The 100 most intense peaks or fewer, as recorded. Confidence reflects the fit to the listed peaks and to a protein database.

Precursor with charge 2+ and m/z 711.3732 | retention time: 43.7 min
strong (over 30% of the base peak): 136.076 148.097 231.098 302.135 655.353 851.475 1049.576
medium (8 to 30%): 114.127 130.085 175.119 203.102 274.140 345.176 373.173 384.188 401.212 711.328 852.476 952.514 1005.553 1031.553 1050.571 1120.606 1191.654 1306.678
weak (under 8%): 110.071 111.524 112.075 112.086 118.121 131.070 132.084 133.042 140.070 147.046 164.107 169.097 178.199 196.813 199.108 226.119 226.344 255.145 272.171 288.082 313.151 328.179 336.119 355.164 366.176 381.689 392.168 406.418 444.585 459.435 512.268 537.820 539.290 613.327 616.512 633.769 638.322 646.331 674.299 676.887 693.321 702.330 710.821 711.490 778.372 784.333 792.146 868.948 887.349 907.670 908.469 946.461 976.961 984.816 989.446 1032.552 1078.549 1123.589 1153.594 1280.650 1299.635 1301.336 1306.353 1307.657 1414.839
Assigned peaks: y1+ (175.119), y2+ (272.171), y6+ (655.353), y8+ (851.475), y9+ (952.514), y10+ (1049.576), y11+ (1120.606), y12+ (1191.654), y13+ (1306.678), b2+ (231.098), b3+ (302.135), b4+ (373.173), y2-NH3+ (255.145), y6-NH3+ (638.322), b4-H2O+ (355.164), a2+ (203.102), a3+ (274.140), a4+ (345.176), int. AP (169.097), int. PT (199.108), int. PQ (226.119), int. PQS (313.151), int. PQSA (384.188), immonium R-NH3 (112.086), y8+ 13C (852.476), y10+ 13C (1050.571)
Best match: [Dimethyl]-SDAAPTPVPQSAPR - highly likely
Modifications: dimethylation on the N-terminus; Bonds covered: 9 of 13; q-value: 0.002; Protein match: Eukaryotic translation initiation factor 2A (Eif2a, Q8BJW6); Residues: 503-516; Species: Mus musculus; Stretches of unproven order: P7-V8, P9-A12

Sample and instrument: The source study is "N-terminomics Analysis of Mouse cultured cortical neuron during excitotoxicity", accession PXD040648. Sample source (organism): Mus musculus. Sample conditions: strain: C57BL/6; material: primary cortical neurons (embryonic, 7 days in vitro); medium: neurobasal medium with B27; extract: N-terminal peptide enrichment (TAILS); fraction: fraction 1. The sample was digested using trypsin. For these measurements the instrument was LTQ Orbitrap and fragmentation was done by HCD.